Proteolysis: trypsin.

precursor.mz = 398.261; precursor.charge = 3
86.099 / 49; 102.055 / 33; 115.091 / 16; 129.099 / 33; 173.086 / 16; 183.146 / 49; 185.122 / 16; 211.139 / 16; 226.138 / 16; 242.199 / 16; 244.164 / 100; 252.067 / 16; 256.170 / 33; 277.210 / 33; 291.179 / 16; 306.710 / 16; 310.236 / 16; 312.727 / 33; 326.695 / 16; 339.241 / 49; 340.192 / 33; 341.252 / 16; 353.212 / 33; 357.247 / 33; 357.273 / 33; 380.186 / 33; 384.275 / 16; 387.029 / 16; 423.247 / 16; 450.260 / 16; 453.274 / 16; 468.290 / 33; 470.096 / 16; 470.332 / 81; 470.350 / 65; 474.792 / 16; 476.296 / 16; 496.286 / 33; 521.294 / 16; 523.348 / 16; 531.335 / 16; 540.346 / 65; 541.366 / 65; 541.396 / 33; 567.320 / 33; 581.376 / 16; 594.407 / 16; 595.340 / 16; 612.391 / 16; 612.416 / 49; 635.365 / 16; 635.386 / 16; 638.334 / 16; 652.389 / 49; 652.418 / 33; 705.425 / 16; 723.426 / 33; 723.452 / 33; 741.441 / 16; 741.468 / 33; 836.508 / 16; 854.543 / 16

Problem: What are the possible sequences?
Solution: IKPLEAALLPK [0.99]

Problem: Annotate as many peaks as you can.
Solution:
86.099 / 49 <imm(L/I)>; 102.055 / 33 <imm(E)>; 115.091 / 16 <unassigned>; 129.099 / 33 <unassigned>; 173.086 / 16 <unassigned>; 183.146 / 49 <unassigned>; 185.122 / 16 <unassigned>; 211.139 / 16 <unassigned>; 226.138 / 16 <unassigned>; 242.199 / 16 <unassigned>; 244.164 / 100 <y_2>; 252.067 / 16 <unassigned>; 256.170 / 33 <unassigned>; 277.210 / 33 <unassigned>; 291.179 / 16 <unassigned>; 306.710 / 16 <y_6^2>; 310.236 / 16 <unassigned>; 312.727 / 33 <unassigned>; 326.695 / 16 <unassigned>; 339.241 / 49 <b_3>; 340.192 / 33 <unassigned>; 341.252 / 16 <unassigned>; 353.212 / 33 <b_7-H2O^2>; 357.247 / 33 <y_3>; 357.273 / 33 <unassigned>; 380.186 / 33 <unassigned>; 384.275 / 16 <unassigned>; 387.029 / 16 <unassigned>; 423.247 / 16 <unassigned>; 450.260 / 16 <unassigned>; 453.274 / 16 <unassigned>; 468.290 / 33 <unassigned>; 470.096 / 16 <unassigned>; 470.332 / 81 <y_4>; 470.350 / 65 <unassigned>; 474.792 / 16 <unassigned>; 476.296 / 16 <y_9^2>; 496.286 / 33 <unassigned>; 521.294 / 16 <unassigned>; 523.348 / 16 <unassigned>; 531.335 / 16 <y_10-H2O^2>; 540.346 / 65 <y_10^2>; 541.366 / 65 <y_5>; 541.396 / 33 <unassigned>; 567.320 / 33 <unassigned>; 581.376 / 16 <b_5>; 594.407 / 16 <unassigned>; 595.340 / 16 <unassigned>; 612.391 / 16 <unassigned>; 612.416 / 49 <y_6>; 635.365 / 16 <unassigned>; 635.386 / 16 <b_6-NH3>; 638.334 / 16 <unassigned>; 652.389 / 49 <unassigned>; 652.418 / 33 <unassigned>; 705.425 / 16 <b_7-H2O>; 723.426 / 33 <unassigned>; 723.452 / 33 <b_7>; 741.441 / 16 <y_7>; 741.468 / 33 <unassigned>; 836.508 / 16 <b_8>; 854.543 / 16 <y_8>